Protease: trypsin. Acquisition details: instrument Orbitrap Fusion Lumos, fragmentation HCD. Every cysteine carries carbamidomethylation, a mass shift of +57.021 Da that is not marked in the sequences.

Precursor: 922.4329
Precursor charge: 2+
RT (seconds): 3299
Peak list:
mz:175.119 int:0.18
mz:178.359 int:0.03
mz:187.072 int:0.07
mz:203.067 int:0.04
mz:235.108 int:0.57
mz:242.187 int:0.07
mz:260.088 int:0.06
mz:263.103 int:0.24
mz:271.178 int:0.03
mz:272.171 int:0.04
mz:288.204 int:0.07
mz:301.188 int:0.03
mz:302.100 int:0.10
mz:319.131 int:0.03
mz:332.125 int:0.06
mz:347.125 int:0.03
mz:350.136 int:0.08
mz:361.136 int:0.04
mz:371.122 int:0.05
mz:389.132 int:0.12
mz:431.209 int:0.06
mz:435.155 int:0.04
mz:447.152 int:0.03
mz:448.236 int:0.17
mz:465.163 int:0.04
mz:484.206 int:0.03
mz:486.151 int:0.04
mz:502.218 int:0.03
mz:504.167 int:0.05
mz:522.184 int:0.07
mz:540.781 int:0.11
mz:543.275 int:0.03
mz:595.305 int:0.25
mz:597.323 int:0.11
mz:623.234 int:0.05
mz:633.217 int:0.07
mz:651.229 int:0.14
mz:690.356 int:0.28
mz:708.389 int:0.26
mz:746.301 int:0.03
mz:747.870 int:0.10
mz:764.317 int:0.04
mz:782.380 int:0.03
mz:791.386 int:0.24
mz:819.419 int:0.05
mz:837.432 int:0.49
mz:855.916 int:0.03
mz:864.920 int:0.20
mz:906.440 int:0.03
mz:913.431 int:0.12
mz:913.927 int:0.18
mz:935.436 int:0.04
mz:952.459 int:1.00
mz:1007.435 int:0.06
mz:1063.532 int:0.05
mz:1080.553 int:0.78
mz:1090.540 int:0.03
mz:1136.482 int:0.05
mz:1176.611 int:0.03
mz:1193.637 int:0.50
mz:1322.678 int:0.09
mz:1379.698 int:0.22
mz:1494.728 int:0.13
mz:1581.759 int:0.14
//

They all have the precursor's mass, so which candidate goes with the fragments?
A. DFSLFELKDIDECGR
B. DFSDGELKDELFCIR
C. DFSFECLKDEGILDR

B, i.e. DFSDGELKDELFCIR.

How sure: 0.99
Identified fragments: 175.12 y1, 187.07 internal GE, 203.07 internal SD, 235.11 a2, 242.19 internal LK, 260.09 internal SDG, 263.10 b2, 271.18 y2-NH3, 288.20 y2, 302.10 internal DGE, 332.13 b3-H2O, 350.14 b3, 389.13 internal SDGE, 431.21 y3-NH3, 447.15 b4-H2O, 448.24 y3, 465.16 b4, 522.18 b5, 540.78 y8++, 595.31 y4, 597.32 y9++, 623.23 a6, 633.22 b6-H2O, 651.23 b6, 690.36 y11++, 708.39 y5, 746.30 b7-H2O, 747.87 y12++, 764.32 b7, 782.38 y13-H2O++, 791.39 y13++, 819.42 y6-H2O, 837.43 y6, 855.92 y14-H2O++, 864.92 y14++, 913.43 precursor-H2O++, 913.93 precursor-NH3++, 935.44 y7-NH3, 952.46 y7, 1007.44 b9, 1063.53 y8-NH3, 1080.55 y8, 1136.48 b10, 1176.61 y9-NH3, 1193.64 y9, 1322.68 y10, 1379.70 y11, 1494.73 y12, 1581.76 y13